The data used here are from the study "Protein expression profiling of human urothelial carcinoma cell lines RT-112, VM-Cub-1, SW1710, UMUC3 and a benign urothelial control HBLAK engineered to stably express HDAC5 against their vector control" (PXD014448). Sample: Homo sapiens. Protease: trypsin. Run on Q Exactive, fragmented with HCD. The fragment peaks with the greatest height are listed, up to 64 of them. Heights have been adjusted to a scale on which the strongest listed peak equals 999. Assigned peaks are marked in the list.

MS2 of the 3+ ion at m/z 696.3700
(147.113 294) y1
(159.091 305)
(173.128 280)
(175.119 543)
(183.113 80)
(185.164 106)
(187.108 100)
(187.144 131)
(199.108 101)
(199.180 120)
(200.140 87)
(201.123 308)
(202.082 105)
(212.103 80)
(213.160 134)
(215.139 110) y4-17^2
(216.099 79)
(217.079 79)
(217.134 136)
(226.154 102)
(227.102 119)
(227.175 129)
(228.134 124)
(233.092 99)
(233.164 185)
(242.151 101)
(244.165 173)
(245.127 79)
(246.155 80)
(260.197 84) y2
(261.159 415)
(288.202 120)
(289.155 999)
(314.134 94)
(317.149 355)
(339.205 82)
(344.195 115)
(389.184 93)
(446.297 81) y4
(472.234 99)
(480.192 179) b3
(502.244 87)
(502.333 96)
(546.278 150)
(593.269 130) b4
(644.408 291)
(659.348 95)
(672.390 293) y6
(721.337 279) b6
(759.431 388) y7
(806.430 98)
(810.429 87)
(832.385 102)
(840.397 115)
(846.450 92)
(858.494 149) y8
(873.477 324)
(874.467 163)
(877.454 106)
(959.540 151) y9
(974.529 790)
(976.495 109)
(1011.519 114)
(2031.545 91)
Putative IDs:
  [Carbamidomethyl]-VC[Carbamidomethyl]YIAGFFLTVSPESVLK - 75%
Precursor neutral mass: 2086.088 Da